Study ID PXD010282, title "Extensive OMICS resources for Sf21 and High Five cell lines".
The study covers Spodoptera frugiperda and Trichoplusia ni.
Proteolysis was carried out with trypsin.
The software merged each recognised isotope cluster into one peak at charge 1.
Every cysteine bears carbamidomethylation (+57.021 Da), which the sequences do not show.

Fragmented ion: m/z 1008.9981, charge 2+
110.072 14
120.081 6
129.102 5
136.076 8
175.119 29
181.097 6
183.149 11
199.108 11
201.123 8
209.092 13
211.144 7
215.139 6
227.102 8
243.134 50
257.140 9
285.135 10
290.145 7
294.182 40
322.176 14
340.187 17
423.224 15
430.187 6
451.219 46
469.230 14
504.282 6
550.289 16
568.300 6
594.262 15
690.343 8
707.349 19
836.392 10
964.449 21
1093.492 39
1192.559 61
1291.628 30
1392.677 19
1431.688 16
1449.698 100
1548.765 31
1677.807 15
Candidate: EPIEVGTVVEQEINW(kyn)DR
Chance of being right: 0.90
Calculated monoisotopic mass: 2015.9800 Da
Matched intensity: 83%
Bond coverage: 14 of 16
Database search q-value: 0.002
Precursor neutral mass: 2015.982 Da
Marked peaks: [(175.119, "y1"), (290.145, "y2"), (594.262, "y4"), (707.349, "y5"), (836.392, "y6"), (964.449, "y7"), (1093.492, "y8"), (1192.559, "y9"), (1291.628, "y10"), (1392.677, "y11"), (1449.698, "y12"), (1548.765, "y13"), (1677.807, "y14"), (227.102, "b2"), (340.187, "b3"), (469.230, "b4"), (568.300, "b5"), (1431.688, "y12-H2O"), (209.092, "b2-H2O"), (322.176, "b3-H2O"), (451.219, "b4-H2O"), (550.289, "b5-H2O"), (199.108, "a2"), (183.149, "PI-CO internal"), (201.123, "TV internal"), (211.144, "PI internal"), (215.139, "IE-CO internal"), (243.134, "IE internal")]